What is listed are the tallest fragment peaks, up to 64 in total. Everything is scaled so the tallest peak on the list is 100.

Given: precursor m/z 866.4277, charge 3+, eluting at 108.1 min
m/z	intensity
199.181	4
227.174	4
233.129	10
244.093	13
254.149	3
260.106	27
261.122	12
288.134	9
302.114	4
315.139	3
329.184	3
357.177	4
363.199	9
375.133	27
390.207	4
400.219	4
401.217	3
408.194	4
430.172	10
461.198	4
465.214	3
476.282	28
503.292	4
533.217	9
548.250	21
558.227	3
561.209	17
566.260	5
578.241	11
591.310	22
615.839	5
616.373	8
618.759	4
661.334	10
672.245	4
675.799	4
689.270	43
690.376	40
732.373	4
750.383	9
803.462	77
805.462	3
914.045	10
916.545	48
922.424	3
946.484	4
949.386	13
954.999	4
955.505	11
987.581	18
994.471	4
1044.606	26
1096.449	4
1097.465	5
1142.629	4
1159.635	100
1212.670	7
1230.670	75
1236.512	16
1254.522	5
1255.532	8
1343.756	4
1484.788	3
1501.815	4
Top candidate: MQDWQPYFGTLAN[+0.9840]GAILVDLTSR (confidence 0.99)
Share of listed intensity explained: 82%; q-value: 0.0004; Taxon: Paracoccus denitrificans; Neutral mass: 2596.261 Da; Stretches of unproven order: M1-Q2, P6-Y7, G9-T10, T21-R23
Peak annotations:
199.181  IL-CO internal
227.174  IL internal
233.129  PY-CO internal
244.093  QD internal
260.106  b(2)
261.122  PY internal
302.114  DW internal
357.177  LAN[+0.9840]G internal
363.199  y(3)
375.133  b(3)
408.194  PYF internal
430.172  QDW internal
465.214  PYFG internal
476.282  y(4)
533.217  a(4)
558.227  QDWQ internal
561.209  b(4)
566.260  PYFGT internal
591.310  y(5)
615.839  y(12)²⁺
672.245  b(5)-NH3
689.270  b(5)
690.376  y(6)
803.462  y(7)
916.545  y(8)
946.484  y(18)-NH3²⁺
949.386  b(7)
954.999  y(18)²⁺
987.581  y(9)
1044.606  y(10)
1096.449  b(8)
1159.635  y(11)
1212.670  y(12)-H2O
1230.670  y(12)
1236.512  b(10)-H2O
1254.522  b(10)
1343.756  y(13)
1484.788  y(15)-NH3
1501.815  y(15)

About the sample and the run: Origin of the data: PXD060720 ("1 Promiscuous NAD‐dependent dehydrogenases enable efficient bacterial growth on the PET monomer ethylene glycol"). The sample analysed here came from Paracoccus denitrificans SD1. Sample details: material: cells. The digest was prepared with trypsin. Peptides were fragmented with HCD and the spectra were recorded on Orbitrap Exploris 480.